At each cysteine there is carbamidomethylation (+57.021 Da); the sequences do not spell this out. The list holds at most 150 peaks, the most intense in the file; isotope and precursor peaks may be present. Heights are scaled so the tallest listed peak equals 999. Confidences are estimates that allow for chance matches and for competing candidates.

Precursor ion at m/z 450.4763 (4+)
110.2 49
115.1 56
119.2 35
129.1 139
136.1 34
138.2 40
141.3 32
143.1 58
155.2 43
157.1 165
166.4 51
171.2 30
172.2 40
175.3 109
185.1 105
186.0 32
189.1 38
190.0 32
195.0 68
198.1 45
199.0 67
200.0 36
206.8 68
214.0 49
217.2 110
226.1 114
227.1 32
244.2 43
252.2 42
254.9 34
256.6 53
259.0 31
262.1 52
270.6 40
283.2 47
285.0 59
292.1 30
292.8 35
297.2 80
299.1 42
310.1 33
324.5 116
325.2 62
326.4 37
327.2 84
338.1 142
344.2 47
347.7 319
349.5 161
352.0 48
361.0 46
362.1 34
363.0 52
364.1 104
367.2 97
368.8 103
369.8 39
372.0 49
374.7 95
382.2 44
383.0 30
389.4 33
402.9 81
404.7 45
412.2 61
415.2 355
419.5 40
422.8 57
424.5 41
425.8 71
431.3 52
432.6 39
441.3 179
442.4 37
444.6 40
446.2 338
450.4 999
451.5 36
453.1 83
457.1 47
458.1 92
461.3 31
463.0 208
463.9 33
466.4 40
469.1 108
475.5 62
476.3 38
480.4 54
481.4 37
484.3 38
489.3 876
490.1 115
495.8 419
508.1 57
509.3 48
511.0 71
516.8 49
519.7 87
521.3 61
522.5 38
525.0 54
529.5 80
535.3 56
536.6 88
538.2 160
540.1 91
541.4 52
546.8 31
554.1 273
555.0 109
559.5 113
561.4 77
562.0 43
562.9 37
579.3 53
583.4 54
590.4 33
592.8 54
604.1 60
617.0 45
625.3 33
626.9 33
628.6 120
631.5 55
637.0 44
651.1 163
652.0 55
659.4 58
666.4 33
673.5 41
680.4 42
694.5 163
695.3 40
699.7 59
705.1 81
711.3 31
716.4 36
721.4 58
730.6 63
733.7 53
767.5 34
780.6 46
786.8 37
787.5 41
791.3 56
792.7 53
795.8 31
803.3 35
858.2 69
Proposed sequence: QSVPSGHEPADYVTRR, near certain
Mods: none; Molecular formula: C76H119N25O26; Explained intensity: 26%; Bonds covered: 5 of 15; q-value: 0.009; Observed mass: 1797.876 Da; Residues whose order the peaks leave open: Q1-P4, G6-H7, P9-R15
Ion assignments: 175.3 (y1), 489.3 (y8²⁺), 554.1 (y9²⁺), 651.1 (y11²⁺), 412.2 (b4), 157.1 (y1-H2O), 297.2 (b3-H2O), 538.2 (b6-H2O), 402.9 (b8-H2O²⁺), 415.2 (y10³⁺ or y3-NH3), 495.8 (b10²⁺ or y13³⁺), 694.5 (y5 or y12²⁺), 446.2 (prec-H2O⁴⁺), 136.1 (immonium Y)

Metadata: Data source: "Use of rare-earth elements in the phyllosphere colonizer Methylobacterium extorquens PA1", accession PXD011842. Species sampled: Methylorubrum extorquens PA1. The sample: strain: PA1; material: bacterial cells. The sample was digested using trypsin. The instrument in this experiment was Orbitrap Fusion; ions were fragmented by HCD. Fragment masses are of low resolution, good to about 0.5 m/z.